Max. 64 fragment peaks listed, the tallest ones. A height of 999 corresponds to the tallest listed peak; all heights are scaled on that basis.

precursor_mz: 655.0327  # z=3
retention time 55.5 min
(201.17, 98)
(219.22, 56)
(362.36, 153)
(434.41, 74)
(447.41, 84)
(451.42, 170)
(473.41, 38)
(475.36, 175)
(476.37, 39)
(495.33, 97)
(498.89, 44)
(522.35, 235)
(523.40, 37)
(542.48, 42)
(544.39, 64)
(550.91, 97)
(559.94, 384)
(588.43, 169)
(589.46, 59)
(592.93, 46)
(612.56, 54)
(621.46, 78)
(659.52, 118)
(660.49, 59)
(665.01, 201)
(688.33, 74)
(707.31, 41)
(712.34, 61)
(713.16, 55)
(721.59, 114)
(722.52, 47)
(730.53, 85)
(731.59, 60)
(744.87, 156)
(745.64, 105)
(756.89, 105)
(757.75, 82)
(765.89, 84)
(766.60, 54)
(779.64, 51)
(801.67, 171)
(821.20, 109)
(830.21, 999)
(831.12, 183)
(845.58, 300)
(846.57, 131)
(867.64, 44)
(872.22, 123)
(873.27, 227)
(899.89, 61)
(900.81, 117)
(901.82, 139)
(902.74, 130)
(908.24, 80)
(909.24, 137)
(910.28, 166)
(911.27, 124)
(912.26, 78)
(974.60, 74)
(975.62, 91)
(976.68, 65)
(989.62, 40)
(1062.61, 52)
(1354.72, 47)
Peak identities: no ion series assigned
Shortlist: unassigned
Measured neutral mass: 1962.076 Da

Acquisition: This sample is of Rattus rattus origin. Conditions of this sample: material: INS-1E insulinoma cells; strain: INS-1E. Cleavage enzyme: trypsin. Spectra were recorded on LTQ Orbitrap Velos using CID fragmentation. Low-resolution MS/MS; allow 0.5 m/z on fragment masses.